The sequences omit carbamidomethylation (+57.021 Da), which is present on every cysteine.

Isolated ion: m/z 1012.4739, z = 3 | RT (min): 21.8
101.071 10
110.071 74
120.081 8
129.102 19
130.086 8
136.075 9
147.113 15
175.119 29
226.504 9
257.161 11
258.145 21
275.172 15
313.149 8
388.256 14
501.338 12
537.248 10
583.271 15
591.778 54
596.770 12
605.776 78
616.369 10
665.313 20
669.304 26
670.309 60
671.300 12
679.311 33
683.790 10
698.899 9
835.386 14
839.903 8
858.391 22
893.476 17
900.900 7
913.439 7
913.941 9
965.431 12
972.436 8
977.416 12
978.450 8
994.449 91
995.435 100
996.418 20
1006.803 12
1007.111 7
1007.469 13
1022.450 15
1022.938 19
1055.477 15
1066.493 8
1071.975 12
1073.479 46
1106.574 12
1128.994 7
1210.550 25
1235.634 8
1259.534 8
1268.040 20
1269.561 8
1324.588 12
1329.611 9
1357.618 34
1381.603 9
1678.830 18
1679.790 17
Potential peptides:
#1 ITREENDNTHFPTNMENVNYDLLQK	very high, 99%
Mods: none | Chemical formula: C129H199N37O46S | Calculated monoisotopic mass: 3034.4091 Da | Source protein: Nuclear polyadenylated RNA-binding protein 3 (NAB3, P38996) | Location: 189-213 | Protein's organism: Saccharomyces cerevisiae
Fragment matches:
immonium Q 101.071
immonium H 110.071
immonium F 120.081
y1-H2O 129.102
y1-NH3 130.086
immonium Y 136.075
y1 147.113
y2-H2O 257.161
y2-NH3 258.145
y2 275.172
int. PTN 313.149
y3 388.256
y4 501.338
b9²⁺ 537.248
b10-H2O²⁺ 596.770
b10²⁺ 605.776
y5 616.369
b11-H2O²⁺ 670.309
b11²⁺ 679.311
b14²⁺ 835.386
y14²⁺ 839.903
b7 858.391
y7 893.476
b15²⁺ 900.900
y15²⁺ 913.439
y15²⁺ iso1 913.941
b16²⁺ 965.431
b8 972.436
precursor-NH3³⁺ 1006.803
b17²⁺ 1022.450
b9-H2O 1055.477
b18²⁺ 1071.975
b9 1073.479
y9 1106.574
b19²⁺ 1128.994
b10 1210.550
y10 1235.634
b21-NH3²⁺ 1259.534
b21²⁺ 1268.040
b22²⁺ 1324.588
a11 1329.611
b11 1357.618
y14 1678.830

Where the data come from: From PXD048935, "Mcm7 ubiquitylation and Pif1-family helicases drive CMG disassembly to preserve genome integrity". The sample derives from Saccharomyces cerevisiae. For digestion, trypsin was used. Recorded on Orbitrap Exploris 480.